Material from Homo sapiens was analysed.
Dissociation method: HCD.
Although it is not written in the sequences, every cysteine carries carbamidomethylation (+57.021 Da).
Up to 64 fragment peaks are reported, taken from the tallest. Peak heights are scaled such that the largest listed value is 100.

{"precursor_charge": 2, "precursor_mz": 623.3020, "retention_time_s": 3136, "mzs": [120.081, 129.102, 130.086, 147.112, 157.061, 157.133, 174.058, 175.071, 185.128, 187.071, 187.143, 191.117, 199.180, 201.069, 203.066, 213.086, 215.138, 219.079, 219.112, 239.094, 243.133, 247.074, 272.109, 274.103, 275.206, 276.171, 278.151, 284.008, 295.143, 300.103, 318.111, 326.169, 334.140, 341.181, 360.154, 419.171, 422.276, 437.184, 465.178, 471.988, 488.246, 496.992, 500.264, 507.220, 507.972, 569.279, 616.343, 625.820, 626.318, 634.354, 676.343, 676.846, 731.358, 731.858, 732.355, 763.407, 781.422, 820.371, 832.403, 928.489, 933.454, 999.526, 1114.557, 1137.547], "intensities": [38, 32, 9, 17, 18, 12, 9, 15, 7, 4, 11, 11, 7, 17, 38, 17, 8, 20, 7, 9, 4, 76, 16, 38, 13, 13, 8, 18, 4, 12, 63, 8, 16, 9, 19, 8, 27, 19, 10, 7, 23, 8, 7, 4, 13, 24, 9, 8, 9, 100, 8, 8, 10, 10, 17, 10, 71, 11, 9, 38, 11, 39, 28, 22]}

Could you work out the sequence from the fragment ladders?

The precursor m/z of 623.3020 at charge 2+ translates to a neutral mass of 1244.589 Da.

y series from the C-terminal end, starting value H2O + H+ (19.018):
y1 147.112: +128.094 = K
y2 275.206: +128.094 = K
y3 422.276: +147.070 = F
y5 634.354: +212.078 = a gap (could be D + P, in either order)
y6 781.422: +147.068 = F
y7 928.489: +147.067 = F
y8 999.526: +71.037 = A
y9 1114.557: +115.031 = D
What is left from the last y ion to MH+: 131.04 = M

b ions in order from the N-terminus, measured from a proton (1.007):
b2 247.074: +246.067 = a gap (could be D + M, in either order)
b3 318.111: +71.037 = A
b4 465.178: +147.067 = F

Combined: MDAFF[gap 212.078]FKK. These steps give only the mass of each gap.

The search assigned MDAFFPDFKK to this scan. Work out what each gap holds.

212.078: PD, 212.080 by calculation
Its calculated mass is 1244.590 Da, and the precursor gives 1244.589.

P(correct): 99%
Assignments:
120.081  F immonium
129.102  y1-H2O
130.086  y1-NH3
147.112  y1
187.071  internal DA
191.117  internal AF-CO
213.086  internal PD
219.079  a2
219.112  internal AF
247.074  b2
275.206  y2
276.171  internal FK
295.143  internal FF
300.103  b3-H2O
318.111  b3
334.140  internal DAF
360.154  internal FPD
422.276  y3
437.184  a4
465.178  b4
488.246  internal PDFK
500.264  y8 2+
507.220  internal FFPD
616.343  y5-H2O
634.354  y5
763.407  y6-H2O
781.422  y6
928.489  y7
999.526  y8
1114.557  y9